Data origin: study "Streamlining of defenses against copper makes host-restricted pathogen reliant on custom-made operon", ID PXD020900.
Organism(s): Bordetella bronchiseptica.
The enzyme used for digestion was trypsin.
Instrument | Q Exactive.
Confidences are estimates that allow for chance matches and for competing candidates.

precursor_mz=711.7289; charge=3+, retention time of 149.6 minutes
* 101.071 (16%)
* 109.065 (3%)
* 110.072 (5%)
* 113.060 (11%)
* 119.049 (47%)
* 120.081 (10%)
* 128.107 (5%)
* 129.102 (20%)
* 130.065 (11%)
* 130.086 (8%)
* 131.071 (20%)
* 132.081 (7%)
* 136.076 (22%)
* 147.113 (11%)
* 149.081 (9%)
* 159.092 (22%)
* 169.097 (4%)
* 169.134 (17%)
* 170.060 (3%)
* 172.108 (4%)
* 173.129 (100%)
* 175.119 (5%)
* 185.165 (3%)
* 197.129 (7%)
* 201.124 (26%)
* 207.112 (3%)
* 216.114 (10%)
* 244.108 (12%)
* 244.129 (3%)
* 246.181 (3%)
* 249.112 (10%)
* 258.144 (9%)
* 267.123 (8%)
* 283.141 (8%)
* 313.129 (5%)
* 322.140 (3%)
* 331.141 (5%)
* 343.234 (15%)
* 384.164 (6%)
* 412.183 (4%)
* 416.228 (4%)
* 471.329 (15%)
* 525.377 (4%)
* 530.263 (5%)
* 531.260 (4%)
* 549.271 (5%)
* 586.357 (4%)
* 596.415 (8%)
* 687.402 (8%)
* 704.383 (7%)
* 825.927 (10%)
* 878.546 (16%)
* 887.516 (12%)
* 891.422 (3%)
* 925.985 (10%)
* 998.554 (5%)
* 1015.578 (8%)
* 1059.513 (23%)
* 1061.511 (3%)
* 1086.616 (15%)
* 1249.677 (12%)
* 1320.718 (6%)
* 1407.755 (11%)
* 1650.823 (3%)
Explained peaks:
mz,ion
101.071,imm. Q
129.102,y1-H2O
130.086,y1-NH3
147.113,y1
169.134,b3-H2O 2+
246.181,y2
525.377,b5
530.263,y9 2+
531.260,y4-H2O
549.271,y4
596.415,b6
878.546,b9
891.422,y7
1059.513,y9
Best hit: KLLGIAPGQPVPADQVEC(pam)VK
Confidence: possible, 40%